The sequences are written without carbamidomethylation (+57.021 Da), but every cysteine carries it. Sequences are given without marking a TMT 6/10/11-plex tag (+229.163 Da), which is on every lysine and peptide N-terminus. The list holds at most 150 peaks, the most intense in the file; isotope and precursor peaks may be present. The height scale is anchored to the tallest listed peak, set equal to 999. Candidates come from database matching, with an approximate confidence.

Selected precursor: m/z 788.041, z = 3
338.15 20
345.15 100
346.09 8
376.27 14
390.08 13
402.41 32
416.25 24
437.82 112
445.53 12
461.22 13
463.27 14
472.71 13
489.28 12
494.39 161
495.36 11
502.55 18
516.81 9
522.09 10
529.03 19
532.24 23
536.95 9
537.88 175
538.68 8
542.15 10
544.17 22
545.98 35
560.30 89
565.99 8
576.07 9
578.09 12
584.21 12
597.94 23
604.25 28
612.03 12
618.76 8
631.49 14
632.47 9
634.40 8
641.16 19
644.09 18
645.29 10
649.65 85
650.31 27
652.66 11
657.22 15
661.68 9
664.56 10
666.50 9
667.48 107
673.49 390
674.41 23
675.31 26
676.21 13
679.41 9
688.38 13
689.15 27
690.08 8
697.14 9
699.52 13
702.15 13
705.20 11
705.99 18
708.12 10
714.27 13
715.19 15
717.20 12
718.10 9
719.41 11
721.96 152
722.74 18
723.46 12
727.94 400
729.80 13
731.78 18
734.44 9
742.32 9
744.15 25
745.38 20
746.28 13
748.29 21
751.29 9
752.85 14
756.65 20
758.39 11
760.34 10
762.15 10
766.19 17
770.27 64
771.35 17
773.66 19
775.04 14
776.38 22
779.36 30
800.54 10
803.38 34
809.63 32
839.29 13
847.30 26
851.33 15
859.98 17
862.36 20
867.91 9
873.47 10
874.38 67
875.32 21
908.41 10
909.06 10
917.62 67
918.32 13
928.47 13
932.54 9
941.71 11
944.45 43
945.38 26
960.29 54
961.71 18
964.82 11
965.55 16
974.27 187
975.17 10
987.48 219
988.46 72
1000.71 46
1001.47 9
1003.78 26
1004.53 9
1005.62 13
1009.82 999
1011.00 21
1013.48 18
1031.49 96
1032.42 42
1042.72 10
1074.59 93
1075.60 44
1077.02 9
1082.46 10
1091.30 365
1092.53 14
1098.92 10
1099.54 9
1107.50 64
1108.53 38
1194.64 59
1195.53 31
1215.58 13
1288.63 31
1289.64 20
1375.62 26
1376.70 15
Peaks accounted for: 345.15 [y2], 416.25 [y3], 1288.63 [y11], 1375.62 [y12], 604.25 [b3], 675.31 [b4], 803.38 [b5], 874.38 [b6], 437.82 [b6^2+], 987.48 [b7], 494.39 [b7^2+], 1074.59 [b8], 537.88 [b8^2+], 809.63 [b13^2+], 917.62 [b15^2+], 974.27 [b16^2+], 1009.82 [b17^2+], 1091.30 [b18^2+], 676.21 [b4 isotope], 875.32 [b6 isotope], 988.46 [b7 isotope], 1075.60 [b8 isotope], 1289.64 [y11 isotope], 1376.70 [y12 isotope]
Plausible peptides:
1. ENMAQALSPDM[+15.9949]LATDLAYY (90%)
Modifications: oxidation on M11
Chemical formula: C100[13C]4H161N22[15N]O35S2
Calculated monoisotopic mass: 2361.1071 Da
Matched intensity: 47%
Cleavages seen: 11 of 18
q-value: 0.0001
Source protein: Argininosuccinate lyase (Asl, P20673)
Protein positions: 358-376
Measured neutral mass: 2361.101 Da
Cleavage: one end was not made by the enzyme

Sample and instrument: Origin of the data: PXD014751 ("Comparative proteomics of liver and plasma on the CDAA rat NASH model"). Biological source: Rattus norvegicus. Sample details: strain: Han Wistar (RjHan:WI); time: 12 weeks on diet; diet: CDAA and CSAA animals mixed in one TMT plex. The proteins had been digested by trypsin. The mass spectrometer used was Orbitrap Fusion Lumos, with CID as the fragmentation method. Expect fragment mass errors of up to 0.5 m/z.